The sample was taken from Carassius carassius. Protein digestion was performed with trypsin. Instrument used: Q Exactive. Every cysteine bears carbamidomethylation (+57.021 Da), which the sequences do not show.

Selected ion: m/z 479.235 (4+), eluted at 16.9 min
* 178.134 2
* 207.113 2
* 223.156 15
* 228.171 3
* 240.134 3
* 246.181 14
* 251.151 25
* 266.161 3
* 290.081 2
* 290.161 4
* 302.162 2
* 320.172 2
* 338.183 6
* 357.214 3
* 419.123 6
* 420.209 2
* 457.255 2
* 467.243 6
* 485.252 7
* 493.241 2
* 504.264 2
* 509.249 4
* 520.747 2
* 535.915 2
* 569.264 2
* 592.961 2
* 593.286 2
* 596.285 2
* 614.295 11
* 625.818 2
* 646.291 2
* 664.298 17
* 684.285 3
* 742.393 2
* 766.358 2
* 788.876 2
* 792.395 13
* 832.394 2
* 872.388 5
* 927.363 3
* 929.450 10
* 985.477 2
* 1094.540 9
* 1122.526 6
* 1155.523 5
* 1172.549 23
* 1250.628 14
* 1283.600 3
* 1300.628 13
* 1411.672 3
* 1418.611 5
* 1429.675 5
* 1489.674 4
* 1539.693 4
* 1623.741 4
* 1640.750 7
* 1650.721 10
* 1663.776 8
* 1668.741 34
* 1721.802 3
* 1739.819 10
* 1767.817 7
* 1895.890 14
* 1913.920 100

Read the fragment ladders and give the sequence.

The precursor at m/z 479.235 with charge 4+ has a neutral mass of 1912.911 Da.

y series, read from the C-terminus, starting from water plus a proton (19.018):
y2 246.181: +227.163 = possibly K + V (order not shown)
y4 504.264: +258.083 = tentatively E + E
y5 664.298: +160.034 = C(+57.02)
y6 792.395: +128.097 = K
y7 929.450: +137.055 = H
y9 1172.549: +243.099 = possibly D + Q, or E + N, or G + W (order not shown)
y10 1300.628: +128.079 = K
y11 1429.675: +129.047 = E
y13 1663.776: +234.101 = possibly A + Y, or F + S, or H + P (order not shown)
Delta mass, final y ion to intact peptide (MH+): 250.14 = possibly H + L/I (order not shown)

b ions read from the N-terminal end; the starting point is a proton (1.007):
b2 251.151: +250.144 = possibly H + L/I (order not shown)
b3 338.183: +87.032 = S
b4 485.252: +147.069 = F
b5 614.295: +129.043 = E
b6 742.393: +128.098 = K
b8 985.477: +243.084 = possibly D + Q, or E + N, or G + W (order not shown)
b9 1122.526: +137.049 = H
b10 1250.628: +128.102 = K
b12 1539.693: +289.065 = possibly C(+57.02) + E (order not shown)
b13 1668.741: +129.048 = E
b14 1767.817: +99.076 = V
Last b ion to MH+ minus water: 128.09 = K

From b 1539.693, y 504.264 and the neutral mass: 129.03 = E

Sequence with mass gaps: [gap 250.144]SFEK[gap 243.084]HKCEEVK.

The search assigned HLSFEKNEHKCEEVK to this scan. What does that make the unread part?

250.144 Da is HL, whose residues add up to 250.143.
243.084 Da is NE, whose residues add up to 243.086.
The peptide's calculated mass is 1912.910 Da.

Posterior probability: 99%
Peak annotations: {"246.18": "y2 +VK", "504.26": "y4 +EE", "664.30": "y5 +C", "792.40": "y6 +K", "929.45": "y7 +H", "1172.55": "y9 +NE", "1300.63": "y10 +K", "1429.68": "y11 +E", "788.88": "y12^2 +F", "1663.78": "y13 +S", "832.39": "y13^2", "592.96": "y14^3 +L", "251.15": "b2 +HL", "338.18": "b3 +S", "485.25": "b4 +F", "614.30": "b5 +E", "742.39": "b6 +K", "985.48": "b8 +NE", "493.24": "b8^2", "1122.53": "b9 +H", "1250.63": "b10 +K", "625.82": "b10^2", "1539.69": "b12 +CE", "1668.74": "b13 +E", "1767.82": "b14 +V", "228.17": "y2-18", "357.21": "y3-18", "646.29": "y5-18", "520.75": "y8-18^2", "1155.52": "y9-17", "1283.60": "y10-17", "1411.67": "y11-18", "320.17": "b3-18", "467.24": "b4-18", "596.29": "b5-18", "420.21": "b7-17^2", "1650.72": "b13-18", "223.16": "a2", "457.26": "a4", "1094.54": "a9", "1640.75": "a13", "1739.82": "a14", "1913.92": "precursor", "266.16": "int. HK", "290.08": "int. CE", "419.12": "int. CEE", "509.25": "int. KNEH"}